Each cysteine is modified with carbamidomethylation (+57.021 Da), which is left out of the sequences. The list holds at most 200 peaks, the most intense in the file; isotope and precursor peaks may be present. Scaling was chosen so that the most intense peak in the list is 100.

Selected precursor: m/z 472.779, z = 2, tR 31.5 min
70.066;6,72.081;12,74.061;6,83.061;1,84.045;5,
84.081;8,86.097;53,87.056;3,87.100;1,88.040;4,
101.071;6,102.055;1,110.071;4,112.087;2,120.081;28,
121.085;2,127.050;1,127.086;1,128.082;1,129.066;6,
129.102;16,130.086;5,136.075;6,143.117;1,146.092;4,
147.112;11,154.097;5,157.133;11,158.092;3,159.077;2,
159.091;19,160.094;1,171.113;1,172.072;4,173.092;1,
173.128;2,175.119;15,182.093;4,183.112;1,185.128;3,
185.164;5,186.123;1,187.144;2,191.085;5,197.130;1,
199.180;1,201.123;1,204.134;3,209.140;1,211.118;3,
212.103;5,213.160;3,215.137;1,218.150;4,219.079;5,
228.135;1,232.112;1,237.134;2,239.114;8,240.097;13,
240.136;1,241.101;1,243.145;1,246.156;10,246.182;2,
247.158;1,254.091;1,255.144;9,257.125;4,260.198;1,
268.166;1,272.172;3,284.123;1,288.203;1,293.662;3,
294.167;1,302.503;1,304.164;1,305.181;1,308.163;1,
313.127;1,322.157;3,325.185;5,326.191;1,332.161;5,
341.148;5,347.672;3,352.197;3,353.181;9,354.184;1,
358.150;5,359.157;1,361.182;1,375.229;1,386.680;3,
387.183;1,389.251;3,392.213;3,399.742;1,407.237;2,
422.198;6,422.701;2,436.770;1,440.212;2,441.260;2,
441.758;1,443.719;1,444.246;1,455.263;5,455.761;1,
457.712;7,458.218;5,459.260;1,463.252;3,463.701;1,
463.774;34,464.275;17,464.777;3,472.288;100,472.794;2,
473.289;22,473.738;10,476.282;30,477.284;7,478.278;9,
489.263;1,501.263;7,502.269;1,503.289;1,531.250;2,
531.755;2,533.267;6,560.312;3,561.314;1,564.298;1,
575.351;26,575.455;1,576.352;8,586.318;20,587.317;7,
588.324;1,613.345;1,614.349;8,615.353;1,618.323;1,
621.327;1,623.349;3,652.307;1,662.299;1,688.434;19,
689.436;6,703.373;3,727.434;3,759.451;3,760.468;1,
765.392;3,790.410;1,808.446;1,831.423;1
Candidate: QQIVSTLR
Posterior probability: 99%
Mods: none | Monoisotopic mass: 943.5451 Da | Share of listed intensity explained: 35% | Bonds covered: 6 of 7 | From protein: Serpin domain-containing protein (A0A7M7H4H3) | Taxon: Nasonia vitripennis | Precursor neutral mass: 943.543 Da | Order not fixed by the main ion series: none
Assignments:
* 72.081 = immonium V
* 74.061 = immonium T
* 84.045 = immonium Q-NH3
* 86.097 = immonium L/I
* 87.100 = immonium L/I 13C
* 101.071 = a1
* 112.087 = immonium R-NH3
* 158.092 = y1-NH3
* 175.119 = y1
* 239.114 = b2-H2O
* 240.097 = b2-NH3
* 241.101 = b2-NH3 13C
* 257.125 = b2
* 288.203 = y2
* 352.197 = b3-H2O
* 353.181 = b3-NH3
* 354.184 = b3-NH3 13C
* 389.251 = y3
* 399.742 = y7-H2O++
* 459.260 = y4-NH3
* 463.774 = p-H2O++
* 464.275 = p-H2O++ 13C
* 464.777 = p-H2O++ 13C2
* 476.282 = y4
* 477.284 = y4 13C
* 575.351 = y5
* 576.352 = y5 13C
* 688.434 = y6
* 689.436 = y6 13C
Looks chimeric with: M[+15.9949]ALLGPEAK (2+, m/z 473.26): y1 147.112, y2 218.150, b2 219.079, b3 332.161, y4 444.246, y5 501.263, b5 502.269, y6 614.349, y7 727.434

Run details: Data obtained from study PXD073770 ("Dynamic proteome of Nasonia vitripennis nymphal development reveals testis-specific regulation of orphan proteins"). Species: Nasonia vitripennis. Digestion was done with trypsin. The peptides were measured on Q Exactive HF.